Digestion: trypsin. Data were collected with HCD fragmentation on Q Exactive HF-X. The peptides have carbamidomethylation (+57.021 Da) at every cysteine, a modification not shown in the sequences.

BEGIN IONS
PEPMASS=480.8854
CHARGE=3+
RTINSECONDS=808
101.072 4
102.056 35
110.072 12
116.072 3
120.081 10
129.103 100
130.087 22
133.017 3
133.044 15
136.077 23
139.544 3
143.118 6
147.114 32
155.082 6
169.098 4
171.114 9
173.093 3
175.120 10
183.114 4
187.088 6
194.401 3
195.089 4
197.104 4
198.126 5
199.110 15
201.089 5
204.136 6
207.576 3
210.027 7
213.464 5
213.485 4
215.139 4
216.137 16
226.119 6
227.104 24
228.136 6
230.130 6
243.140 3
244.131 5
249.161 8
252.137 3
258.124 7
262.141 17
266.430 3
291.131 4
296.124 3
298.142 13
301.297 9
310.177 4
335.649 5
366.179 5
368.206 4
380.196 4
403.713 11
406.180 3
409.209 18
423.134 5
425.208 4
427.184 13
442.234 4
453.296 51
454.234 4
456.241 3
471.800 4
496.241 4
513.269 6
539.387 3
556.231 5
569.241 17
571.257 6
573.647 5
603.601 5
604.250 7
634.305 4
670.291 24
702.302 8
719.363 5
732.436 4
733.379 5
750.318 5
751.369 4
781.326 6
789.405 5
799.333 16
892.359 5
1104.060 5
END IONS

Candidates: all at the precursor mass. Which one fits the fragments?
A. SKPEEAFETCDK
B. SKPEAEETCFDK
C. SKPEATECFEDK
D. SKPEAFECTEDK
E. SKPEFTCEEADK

B. In terms of matched b and y ions, the counts are 5 for A, 10 for B, 5 for C, 5 for D and 4 for E.

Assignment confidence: 99%
Annotation: imm(E) (102.06) | imm(F) (120.08) | y1-H2O (129.10) | y1-NH3 (130.09) | imm(C(cam)) (133.04) | y1 (147.11) | b2-H2O (198.13) | b2-NH3 (199.11) | b2 (216.14) | y2-H2O (244.13) | y2 (262.14) | PEA internal (298.14) | y5 2+ (335.65) | y3 (409.21) | CFD internal (423.13) | b4-NH3 (425.21) | PEAE internal (427.18) | b4 (442.23) | b5-NH3 (496.24) | b5 (513.27) | PEAEE internal (556.23) | y4 (569.24) | y10-H2O 2+ (604.25) | y5 (670.29) | y6-H2O (781.33) | y6 (799.33)